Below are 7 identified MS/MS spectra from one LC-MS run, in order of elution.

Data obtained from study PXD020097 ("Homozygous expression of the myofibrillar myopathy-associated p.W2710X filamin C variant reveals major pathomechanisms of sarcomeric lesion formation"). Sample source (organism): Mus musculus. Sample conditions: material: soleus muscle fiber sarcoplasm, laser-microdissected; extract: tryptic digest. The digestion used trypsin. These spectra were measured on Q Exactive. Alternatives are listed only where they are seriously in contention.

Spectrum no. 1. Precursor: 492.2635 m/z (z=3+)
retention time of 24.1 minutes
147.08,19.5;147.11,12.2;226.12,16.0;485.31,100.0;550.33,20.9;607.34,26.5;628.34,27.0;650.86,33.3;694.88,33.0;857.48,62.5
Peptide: SSSDLKDKEPQLK - fairly high
Chemical formula: C62H107N17O24
Explained intensity: 77%
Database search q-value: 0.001
Taxon: Mus musculus
Order not fixed by the main ion series: D4-K6, D7-E9, P10-L12
Explained peaks: 147.11 [y1 +K] | 485.31 [y4 +PQL] | 857.48 [y7 +DKE] | 607.34 [y10²⁺ +DLK] | 650.86 [y11²⁺ +S] | 147.08 [a2] | 226.12 [int. PQ]

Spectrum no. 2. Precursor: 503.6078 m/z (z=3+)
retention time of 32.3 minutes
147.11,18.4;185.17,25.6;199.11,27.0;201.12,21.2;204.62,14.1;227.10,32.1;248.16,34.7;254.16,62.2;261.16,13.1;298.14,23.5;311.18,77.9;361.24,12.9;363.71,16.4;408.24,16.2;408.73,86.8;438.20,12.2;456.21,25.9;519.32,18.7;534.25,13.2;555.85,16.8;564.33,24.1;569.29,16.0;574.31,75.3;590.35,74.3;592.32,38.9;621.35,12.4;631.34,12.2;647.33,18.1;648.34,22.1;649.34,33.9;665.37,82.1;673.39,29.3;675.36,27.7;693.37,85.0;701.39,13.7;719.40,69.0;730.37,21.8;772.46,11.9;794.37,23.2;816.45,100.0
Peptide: RPGPPSTPEASAITK - high
Chemical formula: C65H109N19O22
Explained intensity: 79%
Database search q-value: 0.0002
Taxon: Mus musculus
Order not fixed by the main ion series: R1-P2, P5-S6, S11-A12
Explained peaks: 147.11 [y1 +K] | 248.16 [y2 +T] | 361.24 [y3 +I] | 519.32 [y5 +SA] | 590.35 [y6 +A] | 719.40 [y7 +E] | 816.45 [y8 +P] | 408.73 [y8²⁺] | 254.16 [b2 +RP] | 311.18 [b3 +G] | 408.24 [b4 +P] | 204.62 [b4²⁺] | 592.32 [b6 +PS] | 693.37 [b7 +T] | 631.34 [b13²⁺] | 701.39 [y7-H2O] | 574.31 [b6-H2O] | 675.36 [b7-H2O] | 564.33 [a6] | 665.37 [a7] | 199.11 [int. TP] | 227.10 [int. PE] | 298.14 [int. PEA] | 456.21 [int. PEASA] | 569.29 [int. PEASAI]

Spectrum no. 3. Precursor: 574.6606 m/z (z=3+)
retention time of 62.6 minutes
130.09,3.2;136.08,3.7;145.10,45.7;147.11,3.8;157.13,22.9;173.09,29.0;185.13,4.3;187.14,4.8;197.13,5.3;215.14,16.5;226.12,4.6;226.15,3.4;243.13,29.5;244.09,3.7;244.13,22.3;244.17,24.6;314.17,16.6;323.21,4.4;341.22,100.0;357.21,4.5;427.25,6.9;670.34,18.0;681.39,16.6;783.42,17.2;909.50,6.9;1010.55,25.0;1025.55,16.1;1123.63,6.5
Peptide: TAAIEIITLDKPDPPK - high
Chemical formula: C78H132N18O25
Explained intensity: 87%
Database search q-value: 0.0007
Order not fixed by the main ion series: T1-A2, E5-I6, L9-D10, K11-D13
Explained peaks: 147.11 [y1 +K] | 244.17 [y2 +P] | 341.22 [y3 +P] | 681.39 [y6 +KPD] | 909.50 [y8 +LD] | 1010.55 [y9 +T] | 1123.63 [y10 +I] | 173.09 [b2 +TA] | 244.13 [b3 +A] | 357.21 [b4 +I] | 130.09 [y1-NH3] | 226.15 [y2-H2O] | 323.21 [y3-H2O] | 226.12 [b3-H2O] | 145.10 [a2] | 157.13 [int. AI-CO] | 185.13 [int. AI] | 187.14 [int. IT-CO] | 197.13 [int. IT-H2O] | 215.14 [int. IT] | 243.13 [int. IE] | 314.17 [int. AIE] | 427.25 [int. AIEI]

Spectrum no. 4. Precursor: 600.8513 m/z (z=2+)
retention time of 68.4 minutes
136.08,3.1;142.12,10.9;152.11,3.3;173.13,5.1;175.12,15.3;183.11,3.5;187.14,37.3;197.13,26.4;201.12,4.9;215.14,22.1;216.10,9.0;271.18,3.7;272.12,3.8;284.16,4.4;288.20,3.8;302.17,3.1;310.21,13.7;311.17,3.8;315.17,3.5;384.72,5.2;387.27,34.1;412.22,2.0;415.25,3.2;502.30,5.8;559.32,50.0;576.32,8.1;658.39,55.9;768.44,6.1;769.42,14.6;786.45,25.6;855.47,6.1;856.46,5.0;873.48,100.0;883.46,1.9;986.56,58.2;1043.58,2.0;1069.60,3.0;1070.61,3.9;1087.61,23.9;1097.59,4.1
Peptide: ITLSQVGDVLR - high
Chemical formula: C52H93N15O17
Explained intensity: 94%
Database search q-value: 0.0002
Taxon: Mus musculus
Order not fixed by the main ion series: none
Explained peaks: 175.12 [y1 +R] | 288.20 [y2 +L] | 387.27 [y3 +V] | 502.30 [y4 +D] | 559.32 [y5 +G] | 658.39 [y6 +V] | 786.45 [y7 +Q] | 873.48 [y8 +S] | 986.56 [y9 +L] | 1087.61 [y10 +T] | 215.14 [b2 +IT] | 415.25 [b4 +LS] | 271.18 [y2-NH3] | 768.44 [y7-H2O] | 769.42 [y7-NH3] | 384.72 [y7-H2O²⁺] | 855.47 [y8-H2O] | 856.46 [y8-NH3] | 1069.60 [y10-H2O] | 197.13 [b2-H2O] | 310.21 [b3-H2O] | 187.14 [a2] | 173.13 [int. LS-CO] | 183.11 [int. LS-H2O] | 201.12 [int. LS] | 216.10 [int. SQ] | 272.12 [int. VGD] | 284.16 [int. TLS-H2O] | 302.17 [int. TLS] | 315.17 [int. SQV] | 1070.61 [y10-H2O+i]

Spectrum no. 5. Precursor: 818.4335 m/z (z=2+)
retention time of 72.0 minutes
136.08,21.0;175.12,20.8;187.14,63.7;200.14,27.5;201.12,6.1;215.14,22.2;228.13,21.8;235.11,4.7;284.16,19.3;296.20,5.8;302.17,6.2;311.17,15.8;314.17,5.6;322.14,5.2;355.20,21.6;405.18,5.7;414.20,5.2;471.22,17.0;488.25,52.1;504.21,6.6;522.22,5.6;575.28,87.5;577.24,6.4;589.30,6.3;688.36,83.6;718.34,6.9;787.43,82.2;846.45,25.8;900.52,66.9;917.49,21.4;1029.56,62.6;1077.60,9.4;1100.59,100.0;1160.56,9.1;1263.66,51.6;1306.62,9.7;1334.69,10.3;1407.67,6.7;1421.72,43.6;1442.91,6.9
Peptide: TISAYAELVISPSER - high
Chemical formula: C72H118N18O25
Explained intensity: 82%
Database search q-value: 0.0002
Taxon: Mus musculus
Order not fixed by the main ion series: T1-I2, P12-E14
Explained peaks: 175.12 [y1 +R] | 488.25 [y4 +PSE] | 575.28 [y5 +S] | 688.36 [y6 +I] | 787.43 [y7 +V] | 900.52 [y8 +L] | 1029.56 [y9 +E] | 1100.59 [y10 +A] | 1263.66 [y11 +Y] | 1334.69 [y12 +A] | 1421.72 [y13 +S] | 215.14 [b2 +TI] | 302.17 [b3 +S] | 471.22 [y4-NH3] | 284.16 [b3-H2O] | 355.20 [b4-H2O] | 589.30 [b6-H2O] | 718.34 [b7-H2O] | 187.14 [a2] | 201.12 [int. IS] | 235.11 [int. AY] | 314.17 [int. AEL] | 322.14 [int. SAY] | 136.08 [imm(Y)]

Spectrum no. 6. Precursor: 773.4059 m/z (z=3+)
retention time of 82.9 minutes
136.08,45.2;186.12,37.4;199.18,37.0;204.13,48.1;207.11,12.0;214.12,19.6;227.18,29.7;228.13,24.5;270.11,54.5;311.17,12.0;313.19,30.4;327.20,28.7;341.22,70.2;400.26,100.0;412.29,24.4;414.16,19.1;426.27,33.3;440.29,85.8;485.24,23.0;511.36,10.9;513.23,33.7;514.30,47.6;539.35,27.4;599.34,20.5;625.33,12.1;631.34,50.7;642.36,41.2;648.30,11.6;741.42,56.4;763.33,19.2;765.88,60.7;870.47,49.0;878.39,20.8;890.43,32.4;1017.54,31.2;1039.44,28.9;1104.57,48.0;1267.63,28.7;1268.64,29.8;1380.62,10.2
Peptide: IINVVPGDSGVYSFEVQNPVGK - high
Chemical formula: C105H164N26O33
Explained intensity: 82%
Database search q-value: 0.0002
Taxon: Mus musculus
Order not fixed by the main ion series: P6-V11, P19-V20, G21-K22
Explained peaks: 204.13 [y2 +GK] | 400.26 [y4 +PV] | 514.30 [y5 +N] | 642.36 [y6 +Q] | 741.42 [y7 +V] | 870.47 [y8 +E] | 1017.54 [y9 +F] | 1104.57 [y10 +S] | 1267.63 [y11 +Y] | 890.43 [y17²⁺] | 227.18 [b2 +II] | 341.22 [b3 +N] | 440.29 [b4 +V] | 539.35 [b5 +V] | 186.12 [y2-H2O] | 625.33 [y6-NH3] | 199.18 [a2] | 412.29 [a4] | 511.36 [a5] | 214.12 [int. NV] | 228.13 [int. IN] | 270.11 [int. PGD] | 311.17 [int. NPV] | 313.19 [int. NVV] | 327.20 [int. INV] | 414.16 [int. PGDSG] | 426.27 [int. INVV] | 513.23 [int. PGDSGV] | 136.08 [imm(Y)] | 1268.64 [y11+i]

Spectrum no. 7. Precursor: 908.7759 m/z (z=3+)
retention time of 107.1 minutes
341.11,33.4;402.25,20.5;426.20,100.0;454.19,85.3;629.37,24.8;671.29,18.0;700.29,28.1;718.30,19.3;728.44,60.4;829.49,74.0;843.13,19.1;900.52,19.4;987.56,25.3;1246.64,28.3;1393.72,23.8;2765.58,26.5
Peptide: (pyro)-QDGGLYTLSLGNEFGSDSATVNINIR - fairly high
Chemical formula: C117H182N32O43
Explained intensity: 90%
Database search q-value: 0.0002
Taxon: Mus musculus
Order not fixed by the main ion series: Q1-G4, Y6-T7, L8-E13, G15-D17, N22-I23, N24-R26
Explained peaks: 402.25 [y3 +NIR] | 629.37 [y5 +NI] | 728.44 [y6 +V] | 829.49 [y7 +T] | 900.52 [y8 +A] | 987.56 [y9 +S] | 1246.64 [y12 +GSD] | 1393.72 [y13 +F] | 341.11 [b4] | 454.19 [b5 +L] | 718.30 [b7 +YT] | 700.29 [b7-H2O] | 426.20 [a5]